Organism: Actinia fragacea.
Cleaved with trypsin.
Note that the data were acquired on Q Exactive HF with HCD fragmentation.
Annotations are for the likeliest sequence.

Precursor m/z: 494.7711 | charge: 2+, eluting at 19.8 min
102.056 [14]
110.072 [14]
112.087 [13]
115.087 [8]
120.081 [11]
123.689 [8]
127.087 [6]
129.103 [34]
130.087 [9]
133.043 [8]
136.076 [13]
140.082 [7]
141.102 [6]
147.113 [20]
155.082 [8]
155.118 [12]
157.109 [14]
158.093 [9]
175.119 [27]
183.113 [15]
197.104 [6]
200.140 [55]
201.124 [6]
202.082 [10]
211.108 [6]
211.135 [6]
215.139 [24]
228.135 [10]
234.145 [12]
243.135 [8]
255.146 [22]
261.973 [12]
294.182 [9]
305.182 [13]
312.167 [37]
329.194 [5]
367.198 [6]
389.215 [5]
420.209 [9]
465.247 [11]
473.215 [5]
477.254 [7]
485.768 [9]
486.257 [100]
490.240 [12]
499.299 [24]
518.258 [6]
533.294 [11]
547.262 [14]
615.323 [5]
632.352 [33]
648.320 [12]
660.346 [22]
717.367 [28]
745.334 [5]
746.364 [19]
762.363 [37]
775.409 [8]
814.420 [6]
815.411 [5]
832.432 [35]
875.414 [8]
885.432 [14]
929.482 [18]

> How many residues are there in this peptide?
9 residues in total.

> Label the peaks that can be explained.
175.119 -> y1 +R | 329.194 -> y3 +GP | 499.299 -> y5 +GI | 775.409 -> y7 +FE | 832.432 -> y8 +G | 490.240 -> b4 | 547.262 -> b5 +G | 660.346 -> b6 +I | 717.367 -> b7 +G | 814.420 -> b8 +P | 157.109 -> y1-H2O | 158.093 -> y1-NH3 | 255.146 -> y2-NH3 | 312.167 -> y3-NH3 | 815.411 -> y8-NH3 | 197.104 -> b2-NH3 | 473.215 -> b4-NH3 | 632.352 -> a6 | 485.768 -> prec-H2O 2+ | 486.257 -> prec-NH3 2+ | 228.135 -> GIG internal | 102.056 -> imm E | 112.087 -> imm R-NH3 | 120.081 -> imm F

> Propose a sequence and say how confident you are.
RGFEGIGPR
Estimated probability: 99%

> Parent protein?
PDZ domain-containing protein GIPC1-like (LOC116293059, A0A6P8HKH9, Actinia tenebrosa), residues 268 to 276.

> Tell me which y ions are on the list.
y1, y3, y5, y7 and y8.

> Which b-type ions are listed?
b4, b5, b6, b7 and b8.

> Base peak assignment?
The signal at m/z 486.257 is annotated prec-NH3 2+: the whole peptide after loss of ammonia.